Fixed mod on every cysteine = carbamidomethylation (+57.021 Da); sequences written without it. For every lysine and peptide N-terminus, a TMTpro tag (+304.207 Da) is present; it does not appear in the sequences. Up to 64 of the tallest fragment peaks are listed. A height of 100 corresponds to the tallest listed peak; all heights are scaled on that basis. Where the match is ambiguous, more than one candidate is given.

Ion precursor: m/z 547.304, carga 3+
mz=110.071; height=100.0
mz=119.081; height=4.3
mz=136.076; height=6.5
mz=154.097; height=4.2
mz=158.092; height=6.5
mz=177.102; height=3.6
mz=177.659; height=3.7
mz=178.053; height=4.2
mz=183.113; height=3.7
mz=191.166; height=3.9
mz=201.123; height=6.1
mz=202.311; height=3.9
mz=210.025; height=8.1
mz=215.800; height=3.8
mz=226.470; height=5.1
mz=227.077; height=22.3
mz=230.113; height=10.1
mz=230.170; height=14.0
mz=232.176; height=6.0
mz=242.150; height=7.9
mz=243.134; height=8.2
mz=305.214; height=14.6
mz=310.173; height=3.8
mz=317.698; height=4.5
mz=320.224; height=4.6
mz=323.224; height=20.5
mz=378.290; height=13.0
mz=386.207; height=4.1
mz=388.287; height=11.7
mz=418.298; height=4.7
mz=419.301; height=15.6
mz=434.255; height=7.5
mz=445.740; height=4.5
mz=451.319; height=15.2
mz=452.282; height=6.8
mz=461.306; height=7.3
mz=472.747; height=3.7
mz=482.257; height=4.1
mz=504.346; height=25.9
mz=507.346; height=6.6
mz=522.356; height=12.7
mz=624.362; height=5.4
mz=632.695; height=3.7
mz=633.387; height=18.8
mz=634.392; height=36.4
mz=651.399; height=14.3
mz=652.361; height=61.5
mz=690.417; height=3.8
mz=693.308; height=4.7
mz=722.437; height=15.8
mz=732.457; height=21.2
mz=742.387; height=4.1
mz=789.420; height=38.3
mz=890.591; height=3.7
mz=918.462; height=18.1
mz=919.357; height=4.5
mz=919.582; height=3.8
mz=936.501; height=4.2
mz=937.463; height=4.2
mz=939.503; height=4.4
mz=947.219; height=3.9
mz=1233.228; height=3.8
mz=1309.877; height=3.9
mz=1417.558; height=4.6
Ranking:
  FAEHEAEAK - 99%
PTMs: only the fixed ones | Chemical formula: C61[13C]14H116N14[15N]4O22 | Calculated mass: 1638.8863 Da | Matched intensity: 49% | Cleavages seen: 7 of 8
Fragment annotation:
- 110.071: H immonium
- 652.361: b3
- 789.420: b4
- 504.346: y2-18
- 633.387: y3-18
- 918.462: b5
- 722.437: y4
- 451.319: y1
- 305.214: intact tag
- 651.399: y3
- 522.356: y2
- 452.282: b1
- 624.362: a3
- 386.207: b4-18(2+)

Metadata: The enzyme used for digestion was trypsin. Instrument for these spectra: Orbitrap Exploris 480. Fragment m/z values are singly charged equivalents where a charge could be assigned, and as recorded otherwise.